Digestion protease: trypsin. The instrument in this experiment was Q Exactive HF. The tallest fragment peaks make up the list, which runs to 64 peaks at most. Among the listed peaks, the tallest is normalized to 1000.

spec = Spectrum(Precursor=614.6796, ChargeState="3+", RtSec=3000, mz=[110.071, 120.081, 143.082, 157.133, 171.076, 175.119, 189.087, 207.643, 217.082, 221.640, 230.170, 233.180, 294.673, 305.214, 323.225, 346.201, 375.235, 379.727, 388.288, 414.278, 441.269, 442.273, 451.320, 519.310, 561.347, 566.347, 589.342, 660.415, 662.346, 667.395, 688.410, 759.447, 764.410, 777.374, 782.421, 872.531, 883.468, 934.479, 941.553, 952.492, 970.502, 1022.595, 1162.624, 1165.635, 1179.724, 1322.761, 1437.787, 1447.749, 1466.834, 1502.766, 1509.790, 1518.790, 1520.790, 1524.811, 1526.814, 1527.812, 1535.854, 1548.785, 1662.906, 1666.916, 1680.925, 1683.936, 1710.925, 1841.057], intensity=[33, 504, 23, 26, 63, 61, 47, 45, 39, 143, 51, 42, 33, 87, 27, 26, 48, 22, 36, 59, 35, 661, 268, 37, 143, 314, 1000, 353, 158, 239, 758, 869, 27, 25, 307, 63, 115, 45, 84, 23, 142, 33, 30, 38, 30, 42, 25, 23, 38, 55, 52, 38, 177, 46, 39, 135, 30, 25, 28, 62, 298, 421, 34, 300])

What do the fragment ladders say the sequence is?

At charge 3+, a precursor m/z of 614.6796 gives a neutral mass of 1841.017 Da.

Beginning at water plus a proton (19.018), read the y ions from the C-terminus:
y1 451.320: +432.302 = K(+304.21)
y2 566.347: +115.027 = D
y3 667.395: +101.048 = T
y4 782.421: +115.026 = maybe D
y5 883.468: +101.047 = T
y6 970.502: +87.034 = S
End of the y ladder to MH+: 871.52 = residues not identified by this step

Reading from the N-terminal end, the b series starts at a proton (1.007):
b1 442.273: +441.266 = H with the terminal +304.21
b2 589.342: +147.069 = F
b3 688.410: +99.068 = V
b4 759.447: +71.037 = A
b5 872.531: +113.084 = L/I

Combined: [+304.2071]-HFVALST[115.026 Da]TDK[+304.2071]. These steps give only the mass of each gap. Each L may be isoleucine.

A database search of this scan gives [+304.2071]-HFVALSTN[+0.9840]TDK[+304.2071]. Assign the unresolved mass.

115.026: N[+0.9840], 115.027 by calculation
Total: 1841.018 Da calculated, 1841.017 Da from the precursor.

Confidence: 99%
Interpreted peaks: y1 +K[+304.2071] = 451.320, y2 +D = 566.347, y3 +T = 667.395, y4 +N[+0.9840] = 782.421, y5 +T = 883.468, y6 +S = 970.502, b1 +[+304.2071]-H = 442.273, b1^2 = 221.640, b2 +F = 589.342, b3 +V = 688.410, b4 +A = 759.447, b5 +L = 872.531, y4-H2O = 764.410, y6-H2O = 952.492, b6-H2O = 941.553, a1 = 414.278, a2 = 561.347, a3 = 660.415, int(ST-H2O) = 171.076, int(ST) = 189.087, int(TN[+0.9840]) = 217.082, Imm-H = 110.071, Imm-F = 120.081, whole tag = 305.214